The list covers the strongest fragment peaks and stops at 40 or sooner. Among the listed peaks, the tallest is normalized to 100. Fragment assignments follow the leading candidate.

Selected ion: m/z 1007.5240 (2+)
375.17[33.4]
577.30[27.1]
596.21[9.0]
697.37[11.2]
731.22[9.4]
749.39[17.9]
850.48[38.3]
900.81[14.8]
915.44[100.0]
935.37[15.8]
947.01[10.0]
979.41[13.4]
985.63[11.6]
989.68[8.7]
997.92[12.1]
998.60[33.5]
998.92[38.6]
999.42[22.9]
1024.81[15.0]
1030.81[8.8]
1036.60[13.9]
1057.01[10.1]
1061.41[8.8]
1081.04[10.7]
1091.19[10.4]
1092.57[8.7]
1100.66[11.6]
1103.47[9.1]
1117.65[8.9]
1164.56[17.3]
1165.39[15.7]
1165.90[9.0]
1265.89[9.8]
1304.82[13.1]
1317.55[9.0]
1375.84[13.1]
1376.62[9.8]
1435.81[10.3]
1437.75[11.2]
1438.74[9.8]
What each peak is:
y3: 375.17
y5: 577.30
y7: 749.39
y8: 850.48
y17++: 915.44
y9: 979.41
prec-H2O++: 998.92
y10: 1092.57
b11: 1164.56
b11 isotope: 1165.39
b12: 1265.89
b13-H2O: 1304.82
y13: 1375.84
b14: 1437.75
b14 isotope: 1438.74
Match: IAPNKDLVALETGDSDSLR (90%)
Modified residues: none; Precursor error: -2.2 ppm; Cleavages seen: 8 of 18; Protein: Probable periplasmic serine endoprotease DegP-like (dsmv_2951, S7UUR7); Organism: Desulfococcus multivorans; Precursor neutral mass: 2013.033 Da

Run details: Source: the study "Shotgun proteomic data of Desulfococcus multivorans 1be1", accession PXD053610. The sample was prepared from Desulfococcus multivorans DSM 2059. Recorded for this sample: strain: 1be1 (DSM 2059); material: cells; extract: whole-cell lysate, tryptic digest (soluble proteins, shotgun). Enzyme used for proteolysis: trypsin. The measurements were made on Bruker Daltonics amaZon series. Expect fragment mass errors of up to 0.5 m/z.